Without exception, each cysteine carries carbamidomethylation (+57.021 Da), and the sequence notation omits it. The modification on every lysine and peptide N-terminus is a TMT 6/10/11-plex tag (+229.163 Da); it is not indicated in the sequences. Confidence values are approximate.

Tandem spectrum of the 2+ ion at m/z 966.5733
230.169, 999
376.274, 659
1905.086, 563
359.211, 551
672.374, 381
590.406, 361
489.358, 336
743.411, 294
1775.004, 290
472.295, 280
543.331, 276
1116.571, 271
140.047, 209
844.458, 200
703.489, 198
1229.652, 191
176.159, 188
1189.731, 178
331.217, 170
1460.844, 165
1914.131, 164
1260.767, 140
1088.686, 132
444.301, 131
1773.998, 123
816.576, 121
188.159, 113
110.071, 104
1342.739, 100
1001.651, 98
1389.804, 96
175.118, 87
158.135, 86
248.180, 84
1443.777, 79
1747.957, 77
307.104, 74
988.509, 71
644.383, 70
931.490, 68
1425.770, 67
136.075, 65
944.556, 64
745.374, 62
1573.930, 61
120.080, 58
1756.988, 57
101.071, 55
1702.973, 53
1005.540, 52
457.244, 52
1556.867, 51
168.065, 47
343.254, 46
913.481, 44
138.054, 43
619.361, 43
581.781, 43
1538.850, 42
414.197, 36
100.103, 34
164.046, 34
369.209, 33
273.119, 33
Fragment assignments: y1 +K (376.274), y2 +L (489.358), y3 +T (590.406), y4 +L (703.489), y5 +L (816.576), y7 +GQ (1001.651), y8 +S (1088.686), y9 +T (1189.731), y10 +A (1260.767), y11 +E (1389.804), y12 +A (1460.844), y13 +I (1573.930), b1 +E (359.211), b2 +I (472.295), b3 +A (543.331), b4 +E (672.374), b5 +A (743.411), b6 +T (844.458), b7 +S (931.490), b8 +G (988.509), b9 +Q (1116.571), b10 +L (1229.652), b11 +L (1342.739), b12 +T (1443.777), b13 +L (1556.867), b7-H2O (913.481), b12-H2O (1425.770), b13-H2O (1538.850), a1 (331.217), a2 (444.301), a4 (644.383), int. SGQ (273.119), immonium Q (101.071), cleaved tag (230.169)
Peptide matches:
1) EIAEATSGQLLTLK (very strong)
Theoretical neutral mass: 1931.1345 Da | Matched intensity: 70% | Species: Nematostella vectensis | Residues whose order the peaks leave open: none

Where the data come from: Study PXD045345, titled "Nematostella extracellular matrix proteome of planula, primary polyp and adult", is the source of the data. The analysed material came from Nematostella vectensis. Proteolysis was carried out with trypsin. The spectra were recorded on Q Exactive.